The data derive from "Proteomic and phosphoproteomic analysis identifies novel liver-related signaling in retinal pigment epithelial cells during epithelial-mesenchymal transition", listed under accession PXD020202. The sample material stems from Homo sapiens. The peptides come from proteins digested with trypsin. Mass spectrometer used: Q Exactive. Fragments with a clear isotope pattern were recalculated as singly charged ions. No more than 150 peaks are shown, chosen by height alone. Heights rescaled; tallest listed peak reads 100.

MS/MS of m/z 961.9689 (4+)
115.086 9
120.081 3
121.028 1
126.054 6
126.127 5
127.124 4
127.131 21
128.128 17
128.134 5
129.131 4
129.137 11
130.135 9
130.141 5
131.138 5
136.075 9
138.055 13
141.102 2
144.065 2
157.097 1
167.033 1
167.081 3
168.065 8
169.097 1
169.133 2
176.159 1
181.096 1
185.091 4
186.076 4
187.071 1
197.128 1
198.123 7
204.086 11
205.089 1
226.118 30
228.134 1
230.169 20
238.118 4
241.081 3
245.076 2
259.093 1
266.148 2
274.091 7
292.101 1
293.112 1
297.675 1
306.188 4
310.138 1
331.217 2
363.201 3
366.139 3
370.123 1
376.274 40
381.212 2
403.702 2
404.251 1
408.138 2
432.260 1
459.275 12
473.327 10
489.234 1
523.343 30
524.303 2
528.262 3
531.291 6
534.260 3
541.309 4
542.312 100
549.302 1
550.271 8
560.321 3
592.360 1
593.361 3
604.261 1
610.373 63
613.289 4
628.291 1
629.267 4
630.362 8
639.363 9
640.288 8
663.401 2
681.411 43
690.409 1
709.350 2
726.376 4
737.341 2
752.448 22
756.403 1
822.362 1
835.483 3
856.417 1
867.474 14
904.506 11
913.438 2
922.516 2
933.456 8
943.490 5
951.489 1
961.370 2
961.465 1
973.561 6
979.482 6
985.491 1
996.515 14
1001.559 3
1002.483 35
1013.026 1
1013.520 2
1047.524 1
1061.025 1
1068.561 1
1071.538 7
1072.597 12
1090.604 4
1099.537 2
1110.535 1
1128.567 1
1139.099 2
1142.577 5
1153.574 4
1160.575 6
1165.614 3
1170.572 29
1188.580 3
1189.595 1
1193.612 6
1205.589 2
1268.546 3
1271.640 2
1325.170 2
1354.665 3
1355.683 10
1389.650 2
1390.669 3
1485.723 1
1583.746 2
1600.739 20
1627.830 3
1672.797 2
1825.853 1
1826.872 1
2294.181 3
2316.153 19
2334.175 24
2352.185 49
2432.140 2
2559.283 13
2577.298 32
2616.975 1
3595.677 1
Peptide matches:
  (tmt)-TQT(ph)PPVS(ph)PAPQPTEERLPSSPVYEDAASFK(tmt) | moderate
  (tmt)-TQT(ph)PPVSPAPQPT(ph)EERLPSSPVYEDAASFK(tmt) | very weak
  (tmt)-TQT(ph)PPVSPAPQPTEERLPSS(ph)PVYEDAASFK(tmt) | very weak
Same sequence; the site is what is uncertain.
Protein match: Src substrate cortactin (CTTN, Q14247) | Protein positions: 399-428 | Observed mass: 3843.846 Da
Annotation (best match):
376.274	y1
523.343	y2
610.373	y3
681.411	y4
752.448	y5
867.474	y6
996.515	y7
1013.026	y16^2+
2352.185	y19
2577.298	y21
331.217	b1
459.275	b2
640.288	b3
737.341	b4
933.456	b6
1268.546	b9
592.360	y3-H2O
663.401	y4-H2O
979.482	y7-NH3
2334.175	y19-H2O
2559.283	y21-H2O
542.312	b3-H3PO4
639.363	b4-H3PO4
835.483	b6-H3PO4
1002.483	b7-H3PO4
1099.537	b8-H3PO4
1170.572	b9-H3PO4
1061.025	b17-H3PO4^2+
709.350	a4
141.102	int PA-CO
157.097	int PS-CO
167.081	int PS-H2O
169.097	int PA
169.133	int PV-CO
185.091	int PS
187.071	int DA
197.128	int PV
198.123	int PQ-CO
226.118	int PQ
241.081	int EE-H2O
245.076	int ED
259.093	int EE
266.148	int PAP
293.112	int YE
408.138	int YED
489.234	int PVYE
604.261	int PVYED
613.289	int PTEER
629.267	int PPVS(ph)PA
726.376	int PTEERL
120.081	imm. F
136.075	imm. Y
230.169	whole tag
126.127	reporter
127.124	reporter
127.131	reporter
128.128	reporter
128.134	reporter
129.131	reporter
129.137	reporter
130.135	reporter
130.141	reporter
131.138	reporter
1013.520	y16^2+ 13C